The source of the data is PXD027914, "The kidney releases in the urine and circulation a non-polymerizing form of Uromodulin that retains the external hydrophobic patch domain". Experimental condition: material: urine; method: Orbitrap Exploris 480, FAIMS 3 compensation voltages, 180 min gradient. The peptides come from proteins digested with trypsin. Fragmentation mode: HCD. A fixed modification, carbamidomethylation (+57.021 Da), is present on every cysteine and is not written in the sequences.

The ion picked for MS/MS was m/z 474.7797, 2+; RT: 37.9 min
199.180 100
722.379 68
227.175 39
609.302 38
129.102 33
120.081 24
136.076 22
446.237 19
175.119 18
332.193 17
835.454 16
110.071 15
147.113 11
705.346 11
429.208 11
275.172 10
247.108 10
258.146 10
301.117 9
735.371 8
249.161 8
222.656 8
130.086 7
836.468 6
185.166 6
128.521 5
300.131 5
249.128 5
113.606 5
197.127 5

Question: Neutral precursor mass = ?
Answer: Taking the proton mass 1.00728 off the m/z and then multiplying by 2 gives 947.545 Da.

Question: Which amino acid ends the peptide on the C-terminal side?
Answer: That is lysine (K).

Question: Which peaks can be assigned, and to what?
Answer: 147.113 = y1; 275.172 = y2; 332.193 = y3; 446.237 = y4; 609.302 = y5; 722.379 = y6; 227.175 = b2; 129.102 = y1-H2O; 130.086 = y1-NH3; 258.146 = y2-NH3; 429.208 = y4-NH3; 199.180 = a2; 300.131 = int. NGQ; 136.076 = imm. Y

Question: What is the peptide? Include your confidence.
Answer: LLLYNGQK
Conf.: confident, 99%

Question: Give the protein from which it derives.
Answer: Agrin (AGRN, O00468), residues 1676 to 1683.

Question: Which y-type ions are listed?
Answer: y1, y2, y3, y4, y5 and y6.